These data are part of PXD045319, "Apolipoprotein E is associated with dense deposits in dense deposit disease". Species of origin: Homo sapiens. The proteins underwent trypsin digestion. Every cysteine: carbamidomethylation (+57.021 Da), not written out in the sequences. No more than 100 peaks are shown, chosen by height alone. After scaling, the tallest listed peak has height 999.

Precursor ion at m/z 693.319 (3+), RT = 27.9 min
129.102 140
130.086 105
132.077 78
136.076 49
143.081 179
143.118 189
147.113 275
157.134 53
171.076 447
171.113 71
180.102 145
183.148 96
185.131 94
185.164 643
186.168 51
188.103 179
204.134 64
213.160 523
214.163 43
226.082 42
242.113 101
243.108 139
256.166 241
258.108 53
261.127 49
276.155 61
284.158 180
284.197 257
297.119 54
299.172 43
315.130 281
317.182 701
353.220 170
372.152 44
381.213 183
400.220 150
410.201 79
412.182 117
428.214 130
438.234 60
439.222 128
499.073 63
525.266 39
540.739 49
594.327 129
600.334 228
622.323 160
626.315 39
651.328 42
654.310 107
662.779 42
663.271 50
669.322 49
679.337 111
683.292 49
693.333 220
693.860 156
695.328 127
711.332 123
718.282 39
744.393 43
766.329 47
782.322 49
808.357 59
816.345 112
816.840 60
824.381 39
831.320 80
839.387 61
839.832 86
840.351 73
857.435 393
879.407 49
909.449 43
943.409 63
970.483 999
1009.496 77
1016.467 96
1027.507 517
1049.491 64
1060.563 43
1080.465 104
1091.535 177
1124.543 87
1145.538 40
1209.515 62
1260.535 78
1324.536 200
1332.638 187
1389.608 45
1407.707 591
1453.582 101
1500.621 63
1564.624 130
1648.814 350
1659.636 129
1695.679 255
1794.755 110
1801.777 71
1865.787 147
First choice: VLAVNQEN[Deamidated]EHLM[Oxidation]EDYEK (almost certain)
Monoisotopic mass: 2076.9310 Da
Cleavages seen: 12 of 16
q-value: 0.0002
From protein: Alpha-actinin-4 (ACTN4, O43707)
Taxon: Homo sapiens
Measured neutral mass: 2076.935 Da
Order taken from the database: V1-L2, N5-Q6, L11-M12, E13-D14
Peak assignments: 185.164 a2, 213.160 b2, 147.113 y1, 284.197 b3, 1695.679 y13, 1324.536 y10, 1865.787 y15, 129.102 y1-H2O, 1564.624 y12-NH3, 439.222 y3, 1794.755 y14, 130.086 y1-NH3, 1080.465 y8, 1453.582 y11, 1016.467 y8-CH4SO, 839.832 y13-NH3 2+, 1260.535 y10-CH4SO, 1801.777 y15-CH4SO, 943.409 y7, 1209.515 y9, 276.155 y2, 186.168 a2 isotope, 879.407 y7-CH4SO, 136.076 imm(Y), 782.322 y12-H2O 2+, 683.292 y5, 540.739 y8 2+, 766.329 y6-CH4SO, 372.152 internal-NQE, 214.163 b2 isotope, 662.779 y10 2+, 718.282 y11-H2O 2+